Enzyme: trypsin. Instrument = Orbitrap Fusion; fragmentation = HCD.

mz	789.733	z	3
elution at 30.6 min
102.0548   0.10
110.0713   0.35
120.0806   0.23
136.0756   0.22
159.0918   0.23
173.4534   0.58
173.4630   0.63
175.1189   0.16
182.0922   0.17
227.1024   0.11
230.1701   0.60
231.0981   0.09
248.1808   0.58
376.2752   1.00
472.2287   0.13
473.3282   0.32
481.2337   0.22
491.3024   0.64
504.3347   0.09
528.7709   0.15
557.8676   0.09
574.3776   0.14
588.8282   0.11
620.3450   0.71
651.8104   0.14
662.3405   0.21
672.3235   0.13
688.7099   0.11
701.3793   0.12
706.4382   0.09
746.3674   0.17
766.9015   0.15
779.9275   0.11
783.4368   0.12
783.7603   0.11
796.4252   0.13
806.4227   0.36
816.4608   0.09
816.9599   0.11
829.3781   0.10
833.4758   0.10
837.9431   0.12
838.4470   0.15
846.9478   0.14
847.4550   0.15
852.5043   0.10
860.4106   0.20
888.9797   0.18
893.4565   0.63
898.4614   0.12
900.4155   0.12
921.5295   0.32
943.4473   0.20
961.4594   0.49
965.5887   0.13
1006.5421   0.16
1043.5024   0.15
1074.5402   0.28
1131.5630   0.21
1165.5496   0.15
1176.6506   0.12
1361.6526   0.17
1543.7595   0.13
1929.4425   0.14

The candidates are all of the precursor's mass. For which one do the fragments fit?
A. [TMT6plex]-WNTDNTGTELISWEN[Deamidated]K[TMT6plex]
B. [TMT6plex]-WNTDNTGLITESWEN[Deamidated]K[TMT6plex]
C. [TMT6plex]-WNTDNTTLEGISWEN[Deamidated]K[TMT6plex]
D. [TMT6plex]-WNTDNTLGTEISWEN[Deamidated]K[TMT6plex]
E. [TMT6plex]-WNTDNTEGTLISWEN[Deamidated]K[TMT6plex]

(D)

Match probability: 0.99
Fragment matches:
102.0548: imm. E
159.0918: imm. W
230.1701: tag ion
376.2752: y1
491.3024: y2
620.3450: y3
746.3674: b4
806.4227: y4
860.4106: b5
893.4565: y5
943.4473: b6-18
961.4594: b6
1006.5421: y6
1074.5402: b7
1131.5630: b8
1361.6526: b10
1543.7595: b12-18